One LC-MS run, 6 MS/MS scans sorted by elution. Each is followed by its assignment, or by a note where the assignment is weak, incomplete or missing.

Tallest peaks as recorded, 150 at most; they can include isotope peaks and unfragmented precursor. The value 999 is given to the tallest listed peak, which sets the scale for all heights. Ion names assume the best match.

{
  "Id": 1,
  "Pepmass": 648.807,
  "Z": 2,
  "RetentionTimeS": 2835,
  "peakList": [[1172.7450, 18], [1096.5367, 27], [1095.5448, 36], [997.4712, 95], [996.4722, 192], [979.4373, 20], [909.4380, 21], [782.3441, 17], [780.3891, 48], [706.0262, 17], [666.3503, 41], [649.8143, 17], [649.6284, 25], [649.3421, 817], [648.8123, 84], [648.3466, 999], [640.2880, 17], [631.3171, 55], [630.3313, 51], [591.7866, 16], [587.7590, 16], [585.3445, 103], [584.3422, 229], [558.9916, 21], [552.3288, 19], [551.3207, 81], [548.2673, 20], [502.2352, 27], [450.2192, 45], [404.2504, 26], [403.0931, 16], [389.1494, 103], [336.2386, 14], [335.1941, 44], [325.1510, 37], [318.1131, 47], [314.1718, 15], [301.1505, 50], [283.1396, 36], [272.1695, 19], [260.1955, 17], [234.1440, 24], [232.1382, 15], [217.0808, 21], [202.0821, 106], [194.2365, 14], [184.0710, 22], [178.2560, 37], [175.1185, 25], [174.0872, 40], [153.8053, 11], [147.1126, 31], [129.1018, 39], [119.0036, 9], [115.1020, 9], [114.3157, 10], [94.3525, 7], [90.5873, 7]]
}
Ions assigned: y8 at 996.4722 | b2 at 202.0821 | y8 iso1 at 997.4712 | parent(2+) at 648.8123 | y4 at 551.3207 | b3 at 301.1505 | y6 at 780.3891 | y5 at 666.3503 | a2 at 174.0872 | y1-H2O at 129.1018 | y9 at 1095.5448 | b3-H2O at 283.1396 | y1 at 147.1126 | b9-H2O(2+) at 502.2352 | y3 at 404.2504 | b2-H2O at 184.0710 | y7 at 909.4380 | internal SE at 217.0808 | y9(2+) at 548.2673 | y8-NH3 at 979.4373 | y4 iso1 at 552.3288 | parent-NH3(2+) at 640.2880 | y10(2+) at 591.7866
Leading candidate: NSVSENN[Deamidated]FKEK (98%)
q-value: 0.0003

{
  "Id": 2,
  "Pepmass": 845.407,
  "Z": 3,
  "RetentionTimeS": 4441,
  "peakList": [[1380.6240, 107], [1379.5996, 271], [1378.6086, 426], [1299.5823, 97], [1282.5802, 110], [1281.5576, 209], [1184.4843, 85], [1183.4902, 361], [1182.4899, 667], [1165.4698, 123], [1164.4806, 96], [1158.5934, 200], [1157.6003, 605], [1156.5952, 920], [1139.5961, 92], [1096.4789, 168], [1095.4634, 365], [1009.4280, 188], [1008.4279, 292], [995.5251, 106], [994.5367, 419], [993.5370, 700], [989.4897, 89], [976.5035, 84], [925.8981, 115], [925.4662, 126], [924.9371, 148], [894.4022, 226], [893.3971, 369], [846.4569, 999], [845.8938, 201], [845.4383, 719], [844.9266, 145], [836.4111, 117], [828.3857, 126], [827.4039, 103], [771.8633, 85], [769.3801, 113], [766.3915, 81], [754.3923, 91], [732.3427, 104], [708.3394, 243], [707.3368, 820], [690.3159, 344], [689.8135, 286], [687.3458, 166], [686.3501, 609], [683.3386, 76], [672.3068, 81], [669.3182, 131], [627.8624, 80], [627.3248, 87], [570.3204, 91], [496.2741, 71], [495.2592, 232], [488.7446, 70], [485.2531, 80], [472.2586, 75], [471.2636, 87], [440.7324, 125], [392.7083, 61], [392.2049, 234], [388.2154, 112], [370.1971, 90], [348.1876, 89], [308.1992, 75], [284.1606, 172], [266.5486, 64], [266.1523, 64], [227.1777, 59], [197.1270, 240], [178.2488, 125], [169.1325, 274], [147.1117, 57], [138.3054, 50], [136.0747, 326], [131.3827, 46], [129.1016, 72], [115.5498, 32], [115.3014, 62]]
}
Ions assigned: b11 at 1156.5952 | y6 at 707.3368 | b10 at 993.5370 | y11 at 1182.4899 | b7 at 686.3501 | b11 iso1 at 1157.6003 | y13 at 1378.6086 | b10 iso1 at 994.5367 | y8 at 893.3971 | y10 at 1095.4634 | y11 iso1 at 1183.4902 | y6-NH3 at 690.3159 | Imm-Y at 136.0747 | y9 at 1008.4279 | y13(2+) at 689.8135 | internal PV-CO at 169.1325 | y6 iso1 at 708.3394 | internal PV at 197.1270 | b8(2+) at 392.2049 | y4 at 495.2592 | y8 iso1 at 894.4022 | y12 at 1281.5576 | y9 iso1 at 1009.4280 | internal PVS at 284.1606 | y17(2+) at 924.9371 | b7-NH3 at 669.3182 | b9(2+) at 440.7324 | y11-NH3 at 1165.4698 | b4 at 388.2154 | y11-H2O at 1164.4806 | b11-NH3 at 1139.5961 | y3 at 348.1876 | b12(2+) at 627.3248 | internal PPIY at 471.2636 | y11 iso2 at 1184.4843 | b10-NH3 at 976.5035 | internal PPI at 308.1992 | y1-H2O at 129.1016 | internal PVS-H2O at 266.1523 | b8(2+) iso1 at 392.7083 | y1 at 147.1117
Leading candidate: KSTAPSNPPIYPVSSN[Deamidated]GEPDFSNK (99%)
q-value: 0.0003

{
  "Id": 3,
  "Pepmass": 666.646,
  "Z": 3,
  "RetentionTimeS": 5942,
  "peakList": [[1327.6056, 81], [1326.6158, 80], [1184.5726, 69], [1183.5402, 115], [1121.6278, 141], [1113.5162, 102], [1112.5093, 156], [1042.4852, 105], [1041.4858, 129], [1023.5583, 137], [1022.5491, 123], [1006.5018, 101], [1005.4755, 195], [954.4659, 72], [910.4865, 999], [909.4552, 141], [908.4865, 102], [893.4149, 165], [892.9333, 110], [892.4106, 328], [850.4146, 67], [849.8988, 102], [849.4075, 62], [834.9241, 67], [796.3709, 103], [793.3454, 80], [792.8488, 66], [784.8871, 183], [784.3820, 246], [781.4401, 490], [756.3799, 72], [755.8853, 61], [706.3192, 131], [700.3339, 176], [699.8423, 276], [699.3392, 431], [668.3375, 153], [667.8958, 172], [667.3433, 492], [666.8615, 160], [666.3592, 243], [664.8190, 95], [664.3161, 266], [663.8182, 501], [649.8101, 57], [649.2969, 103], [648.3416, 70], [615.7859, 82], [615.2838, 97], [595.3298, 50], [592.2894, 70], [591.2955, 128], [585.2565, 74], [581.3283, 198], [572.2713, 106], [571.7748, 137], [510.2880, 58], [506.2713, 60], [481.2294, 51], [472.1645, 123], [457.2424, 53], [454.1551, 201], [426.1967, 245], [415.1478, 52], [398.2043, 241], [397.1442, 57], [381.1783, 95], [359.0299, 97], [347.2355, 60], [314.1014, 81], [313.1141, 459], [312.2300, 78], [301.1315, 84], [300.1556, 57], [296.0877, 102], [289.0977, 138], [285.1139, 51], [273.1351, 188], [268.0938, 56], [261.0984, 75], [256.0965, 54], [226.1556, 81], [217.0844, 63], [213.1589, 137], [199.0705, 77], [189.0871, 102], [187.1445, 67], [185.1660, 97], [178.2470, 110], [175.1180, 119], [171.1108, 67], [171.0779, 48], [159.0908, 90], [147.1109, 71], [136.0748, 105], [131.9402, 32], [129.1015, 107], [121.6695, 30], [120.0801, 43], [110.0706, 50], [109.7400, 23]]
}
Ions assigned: a2 at 273.1351 | y9 at 1112.5093 | y8 at 1041.4858 | y1 at 175.1180 | y10 at 1183.5402 | y8 iso1 at 1042.4852 | Imm-Y at 136.0748 | y9 iso1 at 1113.5162 | Imm-W at 159.0908 | b2 at 301.1315 | y14(2+) iso1 at 793.3454 | y7 at 954.4659 | y10(2+) at 592.2894 | y14(2+) at 792.8488 | y15(2+) at 849.4075 | y4 at 595.3298
Leading candidate: NWLDASQAASTEEYKER (75%)

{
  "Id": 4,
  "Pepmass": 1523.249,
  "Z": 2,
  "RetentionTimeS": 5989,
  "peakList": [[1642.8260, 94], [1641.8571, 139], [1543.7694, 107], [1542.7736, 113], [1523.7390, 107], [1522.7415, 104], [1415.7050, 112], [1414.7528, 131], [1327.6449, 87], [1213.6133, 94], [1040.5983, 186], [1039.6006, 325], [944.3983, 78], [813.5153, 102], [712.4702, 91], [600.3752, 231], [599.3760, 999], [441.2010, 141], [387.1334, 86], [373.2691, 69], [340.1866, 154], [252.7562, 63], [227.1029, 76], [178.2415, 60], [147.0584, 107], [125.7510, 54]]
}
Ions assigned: y5 at 599.3760 | y9 at 1039.6006 | y5 iso1 at 600.3752 | y9 iso1 at 1040.5983 | internal IPE at 340.1866 | internal PDVE at 441.2010 | y14 at 1641.8571 | y12 at 1414.7528 | y13 at 1542.7736 | y13 iso1 at 1543.7694 | y7 at 813.5153 | y6 at 712.4702 | internal C[+71.0371]PD at 387.1334 | internal PE at 227.1029
Leading candidate: TIC[+71.0371]PDVENSQFVVQSNC[+71.0371]PETIPEILK (90%)

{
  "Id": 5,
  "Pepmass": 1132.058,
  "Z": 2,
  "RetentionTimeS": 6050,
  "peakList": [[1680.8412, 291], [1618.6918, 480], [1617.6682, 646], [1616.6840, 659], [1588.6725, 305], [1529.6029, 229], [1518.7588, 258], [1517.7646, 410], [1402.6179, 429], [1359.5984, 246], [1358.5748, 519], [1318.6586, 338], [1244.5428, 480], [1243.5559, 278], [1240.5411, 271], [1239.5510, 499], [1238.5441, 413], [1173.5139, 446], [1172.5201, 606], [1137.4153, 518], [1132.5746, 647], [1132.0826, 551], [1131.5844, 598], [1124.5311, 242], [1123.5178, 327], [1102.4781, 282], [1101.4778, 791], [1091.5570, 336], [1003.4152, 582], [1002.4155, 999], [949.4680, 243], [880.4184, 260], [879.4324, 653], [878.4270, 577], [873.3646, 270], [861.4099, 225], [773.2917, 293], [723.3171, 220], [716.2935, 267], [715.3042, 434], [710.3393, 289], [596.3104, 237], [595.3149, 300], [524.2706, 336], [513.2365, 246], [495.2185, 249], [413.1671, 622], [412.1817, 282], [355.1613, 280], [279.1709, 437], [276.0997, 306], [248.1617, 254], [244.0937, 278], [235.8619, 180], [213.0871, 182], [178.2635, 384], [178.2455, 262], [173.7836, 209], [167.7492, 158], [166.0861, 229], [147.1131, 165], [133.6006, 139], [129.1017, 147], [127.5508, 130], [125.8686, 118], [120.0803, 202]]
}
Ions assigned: b4 at 413.1671 | y16 at 1517.7646 | y11 at 1091.5570 | y17 at 1680.8412 | y16 iso1 at 1518.7588 | y9 at 949.4680 | y7 at 723.3171 | b2 at 213.0871 | y1 at 147.1131 | y1-H2O at 129.1017
Leading candidate: PDEAVAYGAAVQAAILTGDESSK (90%)
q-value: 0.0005; Cleavage: one end was not made by the enzyme

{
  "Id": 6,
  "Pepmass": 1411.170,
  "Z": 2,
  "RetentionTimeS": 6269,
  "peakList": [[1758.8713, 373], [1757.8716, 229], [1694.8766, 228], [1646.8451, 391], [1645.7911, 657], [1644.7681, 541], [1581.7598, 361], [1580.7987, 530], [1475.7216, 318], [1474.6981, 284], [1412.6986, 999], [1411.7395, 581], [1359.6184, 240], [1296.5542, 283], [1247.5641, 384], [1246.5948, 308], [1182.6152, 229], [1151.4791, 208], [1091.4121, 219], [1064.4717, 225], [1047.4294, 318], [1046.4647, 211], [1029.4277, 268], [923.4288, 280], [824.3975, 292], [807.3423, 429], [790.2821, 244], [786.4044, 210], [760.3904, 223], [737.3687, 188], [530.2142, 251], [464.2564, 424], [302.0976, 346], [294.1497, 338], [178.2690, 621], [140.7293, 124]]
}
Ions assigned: y15 at 1644.7681 | y15-CH4SO at 1580.7987 | y4 at 464.2564 | y16 iso1 at 1758.8713 | b3 at 302.0976 | y2 at 294.1497 | b10-NH3 at 1047.4294 | y11 at 1246.5948 | y7 at 824.3975 | y13 at 1474.6981 | b5 at 530.2142 | b7-NH3 at 790.2821 | y16 at 1757.8716 | b10 at 1064.4717 | b10-H2O at 1046.4647 | y6 at 737.3687
Leading candidate: ADDVENYGTVIGIDLGTTYSC[+71.0371]VAVM[+15.9949]K (90%)

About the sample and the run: Sample details: organism: Saccharomyces cerevisiae. The protease here was trypsin. Peptides were fragmented with HCD.